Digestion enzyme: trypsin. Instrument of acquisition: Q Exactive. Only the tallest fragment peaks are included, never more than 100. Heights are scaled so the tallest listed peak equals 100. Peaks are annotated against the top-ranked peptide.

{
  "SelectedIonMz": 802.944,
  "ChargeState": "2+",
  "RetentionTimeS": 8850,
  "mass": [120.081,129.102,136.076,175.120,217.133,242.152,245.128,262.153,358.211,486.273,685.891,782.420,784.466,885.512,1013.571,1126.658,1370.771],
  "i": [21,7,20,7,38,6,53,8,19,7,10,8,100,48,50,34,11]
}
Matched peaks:
175.120 y1
784.466 y7
885.512 y8
1013.571 y9
1126.658 y10
1370.771 y12
685.891 y12^2+
217.133 int PF-28
245.128 int PF
358.211 int PFL
486.273 int PFLQ
120.081 Imm-F
136.076 Imm-Y
Likeliest peptide: YAPFLQTPISAIQR - strong
Formula: C75H117N19O20
Theoretical neutral mass: 1603.8722 Da
Matched intensity: 94%
Backbone bonds with an ion: 6 of 13
Order not fixed by the main ion series: Y1-A2, P3-F4, P8-Q13